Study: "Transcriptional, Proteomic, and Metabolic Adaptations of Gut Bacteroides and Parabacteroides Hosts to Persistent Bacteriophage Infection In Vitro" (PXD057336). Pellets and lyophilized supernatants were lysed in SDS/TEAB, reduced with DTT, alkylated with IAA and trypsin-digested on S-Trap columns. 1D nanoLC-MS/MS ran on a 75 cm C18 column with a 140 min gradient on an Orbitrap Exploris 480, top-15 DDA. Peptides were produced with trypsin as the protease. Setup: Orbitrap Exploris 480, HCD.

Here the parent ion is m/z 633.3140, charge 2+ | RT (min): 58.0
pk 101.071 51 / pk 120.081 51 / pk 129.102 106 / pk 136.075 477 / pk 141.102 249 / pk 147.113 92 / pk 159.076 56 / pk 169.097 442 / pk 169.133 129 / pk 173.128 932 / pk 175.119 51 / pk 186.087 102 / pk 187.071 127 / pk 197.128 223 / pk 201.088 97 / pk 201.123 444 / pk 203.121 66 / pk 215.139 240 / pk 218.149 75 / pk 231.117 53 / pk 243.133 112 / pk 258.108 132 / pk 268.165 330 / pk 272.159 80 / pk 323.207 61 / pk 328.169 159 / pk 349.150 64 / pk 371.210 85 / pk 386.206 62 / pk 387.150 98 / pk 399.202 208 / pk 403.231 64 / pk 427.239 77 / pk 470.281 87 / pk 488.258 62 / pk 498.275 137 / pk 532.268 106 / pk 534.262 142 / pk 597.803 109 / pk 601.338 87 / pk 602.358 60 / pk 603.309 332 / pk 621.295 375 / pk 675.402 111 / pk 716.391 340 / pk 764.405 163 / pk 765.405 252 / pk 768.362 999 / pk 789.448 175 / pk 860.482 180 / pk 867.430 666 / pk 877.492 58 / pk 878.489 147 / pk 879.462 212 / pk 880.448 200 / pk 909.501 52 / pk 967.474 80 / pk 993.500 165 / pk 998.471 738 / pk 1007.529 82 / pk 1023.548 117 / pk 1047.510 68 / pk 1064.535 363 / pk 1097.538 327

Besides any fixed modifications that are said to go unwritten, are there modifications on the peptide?
No, none.

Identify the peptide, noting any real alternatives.
APVMVFSGTNSR
Probability: 90%
Close rivals: none in contention

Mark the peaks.
175.119 → y1
534.262 → y5
621.295 → y6
768.362 → y7
867.430 → y8
998.471 → y9
1097.538 → y10
597.803 → y11 2+
169.097 → b2
268.165 → b3
399.202 → b4
498.275 → b5
141.102 → a2
371.210 → a4
470.281 → a5
328.169 → PVM internal
427.239 → PVMV internal
120.081 → imm F
Apparently also in the isolation window: DAAEIYIQQGR, 2+, precursor 632.32. Ions: b2 187.071, b3 258.108, b4 387.150, y4 488.258, y5 601.338, y6 764.405, y7 877.492